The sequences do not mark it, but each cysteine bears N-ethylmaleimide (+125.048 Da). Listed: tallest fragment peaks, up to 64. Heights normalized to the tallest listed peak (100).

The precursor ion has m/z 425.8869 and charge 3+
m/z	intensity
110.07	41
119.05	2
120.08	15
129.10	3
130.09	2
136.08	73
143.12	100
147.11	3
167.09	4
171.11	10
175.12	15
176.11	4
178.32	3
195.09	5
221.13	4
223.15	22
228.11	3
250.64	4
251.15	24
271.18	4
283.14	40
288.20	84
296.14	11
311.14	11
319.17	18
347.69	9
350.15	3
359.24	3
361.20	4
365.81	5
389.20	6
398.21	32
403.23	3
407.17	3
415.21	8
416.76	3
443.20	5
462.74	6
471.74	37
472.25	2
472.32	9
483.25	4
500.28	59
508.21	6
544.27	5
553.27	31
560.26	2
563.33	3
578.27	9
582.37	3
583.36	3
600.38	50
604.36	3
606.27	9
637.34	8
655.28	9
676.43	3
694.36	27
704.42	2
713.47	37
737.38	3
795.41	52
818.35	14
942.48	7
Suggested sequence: GIYFTGHPDLR
Posterior probability: 99%
Close rivals: none close
Modifications: none; Formula: C59H86N16O16; Calculated mass: 1274.6408 Da; Error: -1.5 ppm; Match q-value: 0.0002; Observed mass: 1274.639 Da
Assignments:
- 175.12: y1
- 288.20: y2
- 403.23: y3
- 500.28: y4
- 250.64: y4 2+
- 637.34: y5
- 319.17: y5 2+
- 694.36: y6
- 347.69: y6 2+
- 795.41: y7
- 398.21: y7 2+
- 942.48: y8
- 471.74: y8 2+
- 553.27: y9 2+
- 171.11: b2
- 271.18: y2-NH3
- 483.25: y4-NH3
- 389.20: y7-H2O 2+
- 462.74: y8-H2O 2+
- 544.27: y9-H2O 2+
- 143.12: a2
- 167.09: int GH-CO
- 195.09: int GH
- 283.14: int YF-CO
- 296.14: int TGH
- 311.14: int YF
- 350.15: int HPD
- 407.17: int GHPD
- 443.20: int FTGH
- 110.07: H immonium
- 120.08: F immonium
- 136.08: Y immonium

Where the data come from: The study's record names Yarrowia lipolytica and Rhodotorula toruloides. Sample conditions: strain: IFO0880; material: cells; method: label-free data-dependent acquisition, Orbitrap Fusion Lumos. Peptides were generated by digestion with trypsin. Frag. method: HCD.